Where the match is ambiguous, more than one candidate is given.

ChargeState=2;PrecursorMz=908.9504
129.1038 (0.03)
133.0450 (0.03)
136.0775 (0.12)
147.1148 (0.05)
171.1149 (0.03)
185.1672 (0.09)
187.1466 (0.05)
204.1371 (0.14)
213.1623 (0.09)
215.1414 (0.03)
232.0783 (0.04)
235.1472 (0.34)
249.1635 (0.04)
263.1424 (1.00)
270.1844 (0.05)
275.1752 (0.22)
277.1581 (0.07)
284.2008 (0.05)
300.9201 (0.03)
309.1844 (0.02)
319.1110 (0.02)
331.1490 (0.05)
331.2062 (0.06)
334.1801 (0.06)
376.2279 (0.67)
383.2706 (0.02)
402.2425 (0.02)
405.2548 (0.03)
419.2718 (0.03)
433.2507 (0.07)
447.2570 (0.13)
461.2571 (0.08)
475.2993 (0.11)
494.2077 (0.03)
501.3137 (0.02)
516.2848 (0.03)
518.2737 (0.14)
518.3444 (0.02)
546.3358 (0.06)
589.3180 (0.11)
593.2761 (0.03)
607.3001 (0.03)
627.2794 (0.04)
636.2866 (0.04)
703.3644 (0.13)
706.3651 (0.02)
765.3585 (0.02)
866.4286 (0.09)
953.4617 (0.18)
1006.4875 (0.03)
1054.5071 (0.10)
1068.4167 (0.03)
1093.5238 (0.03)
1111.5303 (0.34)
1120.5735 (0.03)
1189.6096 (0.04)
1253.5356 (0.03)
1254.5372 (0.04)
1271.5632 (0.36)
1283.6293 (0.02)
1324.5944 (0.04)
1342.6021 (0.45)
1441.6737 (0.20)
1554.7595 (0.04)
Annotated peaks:
- b2, 263.1424
- b3, 376.2279
- y13, 1342.6021
- y12, 1271.5632
- y11, 1111.5303
- a2, 235.1472
- y3, 275.1752
- y14, 1441.6737
- y9, 953.4617
- y2, 204.1371
- y5, 518.2737
- y7, 703.3644
- Y immonium, 136.0775
- y6, 589.3180
- b4, 475.2993
- y10, 1054.5071
- y8, 866.4286
- int IV-CO, 185.1672
- int IV, 213.1623
- y4, 461.2571
- int YI, 277.1581
- b5, 546.3358
- y1, 147.1148
- int VAC[Carbamidomethyl], 331.1490
- int IVA, 284.2008
- y15, 1554.7595
- y12-NH3, 1254.5372
- int YI-CO, 249.1635
- y12^2+, 636.2866
- y13-H2O, 1324.5944
- int AC[Carbamidomethyl], 232.0783
- y12-H2O^2+, 627.2794
- C(cam) immonium, 133.0450
- y1-H2O, 129.1038
- y11-H2O, 1093.5238
- int VA, 171.1149
- int C[Carbamidomethyl]GT, 319.1110
- a5, 518.3444
- b6, 706.3651
Putative peptide: VYIVAC[Carbamidomethyl]GTSYNAGWAGK
ID confidence: secure, 99%
Competing matches: none
Chemical formula: C82H121N21O24S; Precursor mass error: +13.7 ppm; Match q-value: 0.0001; Organism: Carnobacterium maltaromaticum; Precursor neutral mass: 1815.886 Da; Order taken from the database: V1-Y2

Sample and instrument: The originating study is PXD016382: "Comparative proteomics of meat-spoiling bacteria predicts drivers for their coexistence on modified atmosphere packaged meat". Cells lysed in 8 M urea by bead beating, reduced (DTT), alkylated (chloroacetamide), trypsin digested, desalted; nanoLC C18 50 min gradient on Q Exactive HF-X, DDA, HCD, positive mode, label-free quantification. Recorded for this sample: material: bacterial cells; medium: meat simulation medium; time: exponential growth phase. Protein digestion was performed with trypsin. Fragment spectra were generated by HCD and measured on Q Exactive HF-X.